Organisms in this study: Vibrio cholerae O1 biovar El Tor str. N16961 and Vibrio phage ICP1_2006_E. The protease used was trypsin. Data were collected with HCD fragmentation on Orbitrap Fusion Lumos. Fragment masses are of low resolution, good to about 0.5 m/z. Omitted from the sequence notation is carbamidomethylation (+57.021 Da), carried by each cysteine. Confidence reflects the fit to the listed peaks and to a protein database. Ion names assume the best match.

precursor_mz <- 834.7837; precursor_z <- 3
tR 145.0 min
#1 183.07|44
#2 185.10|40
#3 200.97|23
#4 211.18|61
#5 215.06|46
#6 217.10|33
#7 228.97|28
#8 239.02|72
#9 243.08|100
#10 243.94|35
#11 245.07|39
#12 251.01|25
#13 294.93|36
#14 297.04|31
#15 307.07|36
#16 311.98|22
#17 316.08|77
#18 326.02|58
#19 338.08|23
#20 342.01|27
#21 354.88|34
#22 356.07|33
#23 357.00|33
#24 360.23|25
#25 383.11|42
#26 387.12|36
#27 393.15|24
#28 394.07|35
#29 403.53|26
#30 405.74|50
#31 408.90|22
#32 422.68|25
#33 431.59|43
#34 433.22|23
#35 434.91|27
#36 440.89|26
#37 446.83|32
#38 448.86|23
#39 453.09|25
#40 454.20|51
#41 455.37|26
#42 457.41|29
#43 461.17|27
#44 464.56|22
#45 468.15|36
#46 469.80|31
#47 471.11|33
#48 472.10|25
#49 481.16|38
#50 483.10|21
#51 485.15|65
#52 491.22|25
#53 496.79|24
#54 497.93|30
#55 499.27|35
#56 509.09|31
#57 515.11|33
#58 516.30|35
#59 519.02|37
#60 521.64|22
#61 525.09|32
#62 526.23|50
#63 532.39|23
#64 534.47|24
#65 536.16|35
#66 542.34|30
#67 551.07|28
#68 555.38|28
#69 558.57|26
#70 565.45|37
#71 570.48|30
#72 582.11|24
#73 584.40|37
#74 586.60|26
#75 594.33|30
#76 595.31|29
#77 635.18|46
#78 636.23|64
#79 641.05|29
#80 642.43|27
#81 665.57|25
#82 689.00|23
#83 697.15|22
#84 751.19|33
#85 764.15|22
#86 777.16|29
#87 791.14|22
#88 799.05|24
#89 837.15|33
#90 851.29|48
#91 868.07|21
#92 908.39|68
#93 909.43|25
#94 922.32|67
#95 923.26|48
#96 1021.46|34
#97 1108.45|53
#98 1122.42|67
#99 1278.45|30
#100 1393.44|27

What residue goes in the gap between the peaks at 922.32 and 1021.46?
That is a gap of 99.14, so it matches valine (V) (residue mass 99.07).

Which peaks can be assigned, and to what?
{"393.15": "y_3", "536.16": "y_4", "635.18": "y_5", "764.15": "y_6", "851.29": "y_7", "922.32": "y_8", "1021.46": "y_9", "1122.42": "y_10", "1278.45": "y_12", "1393.44": "y_13", "697.15": "y_13(2+)", "243.08": "b_2", "485.15": "b_4", "555.38": "b_10(2+)", "791.14": "b_15(2+)", "338.08": "b_3-H2O", "215.06": "a_2", "923.26": "y_8 M+1"}

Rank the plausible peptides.
EIIEVPFAPLDGVTVASEVE[Methyl]AFR 85% / other 15%